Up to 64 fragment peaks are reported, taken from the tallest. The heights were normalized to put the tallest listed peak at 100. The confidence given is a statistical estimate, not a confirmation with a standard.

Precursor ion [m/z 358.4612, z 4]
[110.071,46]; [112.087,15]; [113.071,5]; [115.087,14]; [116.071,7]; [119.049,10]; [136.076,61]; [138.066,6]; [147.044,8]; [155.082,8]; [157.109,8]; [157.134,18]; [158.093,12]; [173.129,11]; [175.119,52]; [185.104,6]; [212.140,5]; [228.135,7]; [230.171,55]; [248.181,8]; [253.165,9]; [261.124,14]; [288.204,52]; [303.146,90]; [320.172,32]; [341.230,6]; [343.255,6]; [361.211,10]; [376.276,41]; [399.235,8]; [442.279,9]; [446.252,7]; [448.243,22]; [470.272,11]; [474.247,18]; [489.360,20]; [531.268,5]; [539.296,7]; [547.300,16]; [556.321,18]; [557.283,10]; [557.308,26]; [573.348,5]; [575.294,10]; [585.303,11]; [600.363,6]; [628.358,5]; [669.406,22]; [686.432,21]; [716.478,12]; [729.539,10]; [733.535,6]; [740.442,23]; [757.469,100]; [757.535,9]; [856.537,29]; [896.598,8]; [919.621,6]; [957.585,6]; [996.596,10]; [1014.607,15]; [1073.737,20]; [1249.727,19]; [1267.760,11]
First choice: YRPGTVALREIR, probability 99%
Calculated mass: 1429.8154 Da; Precursor error: +0.2 ppm; Intensity explained: 59%; Cleavages seen: 10 of 11; Neutral mass: 1429.816 Da; Residues whose order the peaks leave open: R9-E10
Annotated peaks:
175.119 y1 +R
288.204 y2 +I
573.348 y4 +RE
686.432 y5 +L
757.469 y6 +A
253.165 y6 3+
856.537 y7 +V
957.585 y8 +T
1014.607 y9 +G
1267.760 y11 +RP
320.172 b2 +YR
474.247 b4 +PG
575.294 b5 +T
157.109 y1-H2O
158.093 y1-NH3
399.235 y3-H2O
556.321 y4-NH3
669.406 y5-NH3
740.442 y6-NH3
996.596 y9-H2O
303.146 b2-NH3
557.283 b5-H2O
446.252 a4
547.300 a5
155.082 int. PG
341.230 int. ALR
470.272 int. ALRE
112.087 immonium R-NH3
136.076 immonium Y

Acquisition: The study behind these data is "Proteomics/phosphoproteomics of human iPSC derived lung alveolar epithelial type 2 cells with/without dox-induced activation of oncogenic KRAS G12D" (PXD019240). Sample source (organism): Homo sapiens. Proteins were digested with trypsin. Source instrument: Q Exactive HF-X. The peak lists were processed by MaxQuant, which moves fragments of known charge to their 1+ m/z.